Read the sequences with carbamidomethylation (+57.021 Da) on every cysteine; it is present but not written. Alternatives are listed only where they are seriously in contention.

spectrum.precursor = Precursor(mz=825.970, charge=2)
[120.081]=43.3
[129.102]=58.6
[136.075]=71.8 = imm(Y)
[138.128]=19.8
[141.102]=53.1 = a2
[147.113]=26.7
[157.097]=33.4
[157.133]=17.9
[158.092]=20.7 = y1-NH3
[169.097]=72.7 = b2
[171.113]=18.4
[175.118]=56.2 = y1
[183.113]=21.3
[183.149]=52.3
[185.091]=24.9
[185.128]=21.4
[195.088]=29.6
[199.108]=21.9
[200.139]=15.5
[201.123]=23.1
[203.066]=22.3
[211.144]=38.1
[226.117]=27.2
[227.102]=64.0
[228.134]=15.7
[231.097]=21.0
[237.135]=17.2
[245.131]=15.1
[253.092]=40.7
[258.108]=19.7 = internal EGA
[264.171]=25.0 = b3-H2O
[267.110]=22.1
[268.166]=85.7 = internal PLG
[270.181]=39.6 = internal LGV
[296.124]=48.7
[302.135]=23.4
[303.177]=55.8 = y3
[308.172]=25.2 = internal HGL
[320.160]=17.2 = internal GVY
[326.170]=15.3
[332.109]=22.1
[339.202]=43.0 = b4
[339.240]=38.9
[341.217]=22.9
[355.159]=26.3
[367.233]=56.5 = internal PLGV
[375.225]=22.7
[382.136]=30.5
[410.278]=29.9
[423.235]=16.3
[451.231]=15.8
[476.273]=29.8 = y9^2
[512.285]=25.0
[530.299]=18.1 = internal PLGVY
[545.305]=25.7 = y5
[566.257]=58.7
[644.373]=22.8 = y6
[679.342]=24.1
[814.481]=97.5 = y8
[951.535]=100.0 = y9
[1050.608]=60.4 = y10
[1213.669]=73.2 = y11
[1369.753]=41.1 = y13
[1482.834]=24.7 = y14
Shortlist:
  APLGVYVHGLVLEGAR (0.99)
Chemical formula: C76H123N21O20
Matched intensity: 50%
Cleavages seen: 11 of 15
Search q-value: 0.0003
Peptide ends: one end was not made by the enzyme

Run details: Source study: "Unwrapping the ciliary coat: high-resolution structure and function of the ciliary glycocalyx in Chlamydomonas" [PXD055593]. In terms of species, the sample is from Chlamydomonas reinhardtii. The sample: strain: M32; genotype: wild type; material: isolated cilia. The enzyme used for digestion was trypsin. MS2 spectra: HCD, acquired on Q Exactive HF.